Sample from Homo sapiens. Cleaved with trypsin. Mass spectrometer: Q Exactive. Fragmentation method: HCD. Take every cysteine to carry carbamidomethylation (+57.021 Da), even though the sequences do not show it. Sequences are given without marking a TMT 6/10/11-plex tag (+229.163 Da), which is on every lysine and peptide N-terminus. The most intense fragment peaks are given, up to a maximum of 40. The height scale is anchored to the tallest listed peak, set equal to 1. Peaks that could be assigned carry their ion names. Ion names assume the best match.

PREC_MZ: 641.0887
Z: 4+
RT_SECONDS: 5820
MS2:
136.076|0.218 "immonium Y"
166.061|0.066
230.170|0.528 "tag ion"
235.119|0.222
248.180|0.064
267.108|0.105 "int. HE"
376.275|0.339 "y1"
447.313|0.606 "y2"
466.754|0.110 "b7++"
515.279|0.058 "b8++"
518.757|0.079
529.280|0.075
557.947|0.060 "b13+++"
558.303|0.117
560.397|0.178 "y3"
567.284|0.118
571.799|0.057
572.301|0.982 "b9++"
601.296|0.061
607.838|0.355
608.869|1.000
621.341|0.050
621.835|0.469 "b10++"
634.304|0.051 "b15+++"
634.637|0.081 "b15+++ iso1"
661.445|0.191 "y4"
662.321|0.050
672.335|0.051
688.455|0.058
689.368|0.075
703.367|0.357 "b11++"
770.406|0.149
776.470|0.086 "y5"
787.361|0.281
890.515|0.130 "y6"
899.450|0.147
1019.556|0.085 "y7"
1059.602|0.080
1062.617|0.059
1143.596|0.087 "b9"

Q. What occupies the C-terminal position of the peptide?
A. Lysine, written K.

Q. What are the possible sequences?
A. {"RETTGTGPNVYHENDTIAK": 0.99}

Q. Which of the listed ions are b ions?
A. b7, b8, b9, b10, b11, b13 and b15.

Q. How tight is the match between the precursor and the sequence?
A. The m/z should be 641.0895 in theory, so the error is -1.2 ppm.

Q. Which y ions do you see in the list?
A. y1, y2, y3, y4, y5, y6 and y7.

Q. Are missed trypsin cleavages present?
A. 1, on the C-terminal side of R1.